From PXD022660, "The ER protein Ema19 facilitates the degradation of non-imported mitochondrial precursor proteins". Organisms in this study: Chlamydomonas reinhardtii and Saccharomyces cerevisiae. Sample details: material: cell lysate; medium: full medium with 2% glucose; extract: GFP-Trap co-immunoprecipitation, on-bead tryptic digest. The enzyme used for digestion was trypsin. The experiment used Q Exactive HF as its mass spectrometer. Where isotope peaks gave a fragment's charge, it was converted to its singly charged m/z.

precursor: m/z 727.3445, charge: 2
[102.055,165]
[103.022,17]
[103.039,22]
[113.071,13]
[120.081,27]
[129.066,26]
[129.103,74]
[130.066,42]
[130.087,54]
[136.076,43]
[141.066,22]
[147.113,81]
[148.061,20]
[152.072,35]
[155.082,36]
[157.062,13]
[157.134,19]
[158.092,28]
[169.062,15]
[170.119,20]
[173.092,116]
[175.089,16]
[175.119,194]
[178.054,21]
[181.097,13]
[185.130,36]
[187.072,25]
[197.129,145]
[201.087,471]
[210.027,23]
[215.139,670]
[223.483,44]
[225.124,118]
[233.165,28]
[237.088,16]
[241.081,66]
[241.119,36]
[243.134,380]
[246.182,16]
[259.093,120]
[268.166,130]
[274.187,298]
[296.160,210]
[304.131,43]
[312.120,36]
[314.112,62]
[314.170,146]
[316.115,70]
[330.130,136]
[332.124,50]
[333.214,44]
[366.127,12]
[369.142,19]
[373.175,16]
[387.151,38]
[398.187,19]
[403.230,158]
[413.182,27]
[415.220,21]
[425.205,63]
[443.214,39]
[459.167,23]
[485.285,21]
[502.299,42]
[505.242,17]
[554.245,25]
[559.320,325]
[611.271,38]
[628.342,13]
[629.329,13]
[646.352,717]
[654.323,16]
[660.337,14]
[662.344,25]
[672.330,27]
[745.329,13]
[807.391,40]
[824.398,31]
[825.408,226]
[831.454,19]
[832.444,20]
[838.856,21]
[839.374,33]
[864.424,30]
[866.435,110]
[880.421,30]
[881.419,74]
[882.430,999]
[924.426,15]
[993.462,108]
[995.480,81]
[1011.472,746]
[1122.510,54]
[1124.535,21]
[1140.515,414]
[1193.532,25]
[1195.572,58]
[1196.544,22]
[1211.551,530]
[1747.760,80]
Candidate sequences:
1. LEAEMMAGM[Oxidation]EVVK (moderate, 65%)
2. LEAEMM[Oxidation]AGMEVVK (very low, 25%)
Species: Chlamydomonas reinhardtii | Measured neutral mass: 1452.674 Da
Fragment assignments for the first candidate: 102.055 -> imm E; 129.103 -> y1-H2O+; 130.087 -> y1-NH3+; 147.113 -> y1+; 215.139 -> a2+; 225.124 -> b2-H2O+; 243.134 -> b2+; 246.182 -> y2+; 296.160 -> b3-H2O+; 312.120 -> internal EAE-H2O; 314.170 -> b3+; 330.130 -> internal EAE; 415.220 -> a4+; 425.205 -> b4-H2O+; 443.214 -> b4+; 660.337 -> y6-H2O+; 880.421 -> y8+; 993.462 -> y9-H2O+; 1011.472 -> y9+; 1122.510 -> y10-H2O+; 1140.515 -> y10+; 1193.532 -> y11-H2O+; 1211.551 -> y11+